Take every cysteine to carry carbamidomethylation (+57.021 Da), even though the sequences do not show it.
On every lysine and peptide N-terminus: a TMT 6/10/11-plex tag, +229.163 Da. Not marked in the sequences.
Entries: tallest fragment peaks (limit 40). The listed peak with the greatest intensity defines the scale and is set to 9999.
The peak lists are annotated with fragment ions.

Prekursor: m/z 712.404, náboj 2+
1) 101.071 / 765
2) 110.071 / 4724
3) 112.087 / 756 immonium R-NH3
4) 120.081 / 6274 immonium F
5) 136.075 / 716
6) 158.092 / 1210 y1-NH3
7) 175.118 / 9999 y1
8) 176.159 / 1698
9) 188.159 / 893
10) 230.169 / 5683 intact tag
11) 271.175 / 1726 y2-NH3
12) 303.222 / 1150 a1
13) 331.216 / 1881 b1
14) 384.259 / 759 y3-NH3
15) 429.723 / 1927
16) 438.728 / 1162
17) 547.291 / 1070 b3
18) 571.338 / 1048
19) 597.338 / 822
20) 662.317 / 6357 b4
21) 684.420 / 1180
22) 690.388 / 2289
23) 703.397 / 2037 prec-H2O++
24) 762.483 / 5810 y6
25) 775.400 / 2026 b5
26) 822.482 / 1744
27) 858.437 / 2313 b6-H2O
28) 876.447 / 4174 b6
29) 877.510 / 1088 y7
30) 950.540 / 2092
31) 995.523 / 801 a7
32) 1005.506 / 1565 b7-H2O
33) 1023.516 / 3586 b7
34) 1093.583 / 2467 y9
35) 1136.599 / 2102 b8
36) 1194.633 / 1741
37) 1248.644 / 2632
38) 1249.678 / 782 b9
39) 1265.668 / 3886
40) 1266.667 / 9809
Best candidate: TSEDITFLLR
Probability correct: 99%
Runners-up: none in contention
Share of listed intensity explained: 63%
Backbone bonds with an ion: 8 of 9
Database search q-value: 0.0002
Protein match: Negative elongation factor B (NEMVEDRAFT_v1g195244, A7T0W2)
Position in protein: 325-334
Species: Nematostella vectensis
Neutral mass: 1422.793 Da

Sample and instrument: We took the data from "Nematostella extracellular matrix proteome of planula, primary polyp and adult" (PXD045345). Sample species: Nematostella vectensis. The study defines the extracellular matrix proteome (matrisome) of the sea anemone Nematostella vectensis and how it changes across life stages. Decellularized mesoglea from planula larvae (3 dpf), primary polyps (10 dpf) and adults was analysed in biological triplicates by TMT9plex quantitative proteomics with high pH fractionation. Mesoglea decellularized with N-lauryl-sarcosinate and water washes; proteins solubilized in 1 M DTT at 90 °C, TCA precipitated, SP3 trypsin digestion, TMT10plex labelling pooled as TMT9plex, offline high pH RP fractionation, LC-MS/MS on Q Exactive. Conditions of this sample: material: decellularized mesoglea (extracellular matrix). Enzyme: trypsin. Mass spectrometer used: Q Exactive.